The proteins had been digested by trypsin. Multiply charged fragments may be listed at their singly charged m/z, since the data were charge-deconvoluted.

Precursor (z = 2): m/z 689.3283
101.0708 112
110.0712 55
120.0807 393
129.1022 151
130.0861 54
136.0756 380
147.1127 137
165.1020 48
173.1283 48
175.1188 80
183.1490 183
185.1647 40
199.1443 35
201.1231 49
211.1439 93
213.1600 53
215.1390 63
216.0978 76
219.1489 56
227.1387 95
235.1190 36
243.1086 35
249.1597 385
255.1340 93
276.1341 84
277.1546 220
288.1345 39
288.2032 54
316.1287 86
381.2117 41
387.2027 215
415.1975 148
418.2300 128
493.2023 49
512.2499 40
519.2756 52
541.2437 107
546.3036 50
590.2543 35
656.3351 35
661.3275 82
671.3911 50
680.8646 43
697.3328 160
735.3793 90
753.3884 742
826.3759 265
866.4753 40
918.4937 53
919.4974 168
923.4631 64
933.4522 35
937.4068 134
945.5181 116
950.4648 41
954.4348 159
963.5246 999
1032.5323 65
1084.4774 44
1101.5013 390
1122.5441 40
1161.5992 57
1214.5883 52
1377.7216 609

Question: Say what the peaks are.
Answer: imm(Q) 101.0708; imm(F) 120.0807; y1-H2O 129.1022; y1-NH3 130.0861; imm(Y) 136.0756; y1 147.1127; y2-NH3 201.1231; a2 249.1597; b2 277.1546; y3 381.2117; y4 541.2437; y6 697.3328; y7 826.3759; y8-NH3 937.4068; y8 954.4348; y9-NH3 1084.4774; y9 1101.5013; y10 1214.5883

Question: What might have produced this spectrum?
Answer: YLFQEGVC(+57.02)YAK
Probability: 99%

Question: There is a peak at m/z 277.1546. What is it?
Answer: m/z 277.1546 = b2; the first 2 residues (YL), charge 1+.